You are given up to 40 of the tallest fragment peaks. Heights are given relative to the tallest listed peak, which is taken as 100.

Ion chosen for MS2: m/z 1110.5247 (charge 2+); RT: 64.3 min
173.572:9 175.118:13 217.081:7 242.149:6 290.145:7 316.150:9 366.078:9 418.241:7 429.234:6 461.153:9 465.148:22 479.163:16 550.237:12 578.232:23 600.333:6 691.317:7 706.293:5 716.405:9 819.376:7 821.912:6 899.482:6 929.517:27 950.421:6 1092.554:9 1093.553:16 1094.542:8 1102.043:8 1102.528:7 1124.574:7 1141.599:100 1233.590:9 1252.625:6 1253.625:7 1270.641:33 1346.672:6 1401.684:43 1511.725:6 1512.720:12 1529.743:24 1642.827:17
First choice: IC[Methylthio]SEVLQMEPDNVNALKDR
Match confidence: high
Formula: C91H154N26O32S3
Intensity explained: 84%
Backbone bonds with an ion: 11 of 18
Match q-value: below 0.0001
Protein match: DnaJ homolog subfamily C member 3 (Dnajc3, Q91YW3)
Measured neutral mass: 2219.035 Da
Peak assignments:
y10: 1141.60
y12: 1401.68
y11: 1270.64
y8: 929.52
y13: 1529.74
b5: 578.23
internal C[Methylthio]SEV: 465.15
y14: 1642.83
b4: 479.16
y1: 175.12
y13-17: 1512.72
a5: 550.24
b4-18: 461.15
y6: 716.41
internal C[Methylthio]SE: 366.08
internal SEV: 316.15
y10-17: 1124.57
y2: 290.15
y11-17: 1253.63
internal SE: 217.08
b7: 819.38
b6: 691.32
y3: 418.24
internal SEVL: 429.23
y11-18: 1252.63
internal LQ: 242.15
y14(2+): 821.91
b8: 950.42
y13-18: 1511.73

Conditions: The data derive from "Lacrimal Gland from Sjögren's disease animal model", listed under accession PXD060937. Taxon: Mus musculus. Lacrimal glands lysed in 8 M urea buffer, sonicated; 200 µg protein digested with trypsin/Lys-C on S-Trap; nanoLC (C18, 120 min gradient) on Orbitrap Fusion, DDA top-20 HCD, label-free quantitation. The sample: material: lacrimal gland; strain: BALB/c; health: healthy control; time: 38 weeks of age; extract: urea lysate, S-Trap tryptic digest. The protease used was trypsin. Acquisition: HCD on Orbitrap Fusion ETD.